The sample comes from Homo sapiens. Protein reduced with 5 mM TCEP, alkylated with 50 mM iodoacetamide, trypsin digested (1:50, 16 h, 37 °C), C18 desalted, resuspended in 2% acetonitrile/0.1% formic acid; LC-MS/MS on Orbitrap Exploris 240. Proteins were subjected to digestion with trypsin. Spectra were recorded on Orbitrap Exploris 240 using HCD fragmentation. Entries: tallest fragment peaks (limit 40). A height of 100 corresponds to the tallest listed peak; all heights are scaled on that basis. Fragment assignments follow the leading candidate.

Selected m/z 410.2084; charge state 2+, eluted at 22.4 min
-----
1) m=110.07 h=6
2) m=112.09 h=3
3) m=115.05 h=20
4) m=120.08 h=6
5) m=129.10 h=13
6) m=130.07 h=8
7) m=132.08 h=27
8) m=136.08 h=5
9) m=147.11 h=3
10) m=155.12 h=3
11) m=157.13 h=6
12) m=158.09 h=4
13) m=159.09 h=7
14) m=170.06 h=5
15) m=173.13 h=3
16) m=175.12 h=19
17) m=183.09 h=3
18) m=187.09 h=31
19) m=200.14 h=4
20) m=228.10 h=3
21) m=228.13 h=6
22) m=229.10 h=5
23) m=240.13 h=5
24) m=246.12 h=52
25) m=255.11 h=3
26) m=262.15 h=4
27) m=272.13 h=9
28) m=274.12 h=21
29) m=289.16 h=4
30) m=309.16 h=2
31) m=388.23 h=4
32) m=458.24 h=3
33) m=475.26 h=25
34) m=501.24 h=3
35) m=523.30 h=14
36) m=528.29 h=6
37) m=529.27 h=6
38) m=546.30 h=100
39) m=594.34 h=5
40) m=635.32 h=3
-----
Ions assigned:
175.12: y1 +R
289.16: y2 +N
388.23: y3 +V
475.26: y4 +S
546.30: y5 +A
274.12: b2 +SW
158.09: y1-NH3
272.13: y2-NH3
458.24: y4-NH3
528.29: y5-H2O
529.27: y5-NH3
246.12: a2
112.09: imm. R-NH3
159.09: imm. W
Hits:
* SWASVNR (very strong)
Mods: none
Theoretical neutral mass: 818.4035 Da
Intensity explained: 58%
Cleavages seen: 5 of 6
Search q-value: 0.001
Stretches of unproven order: S1-W2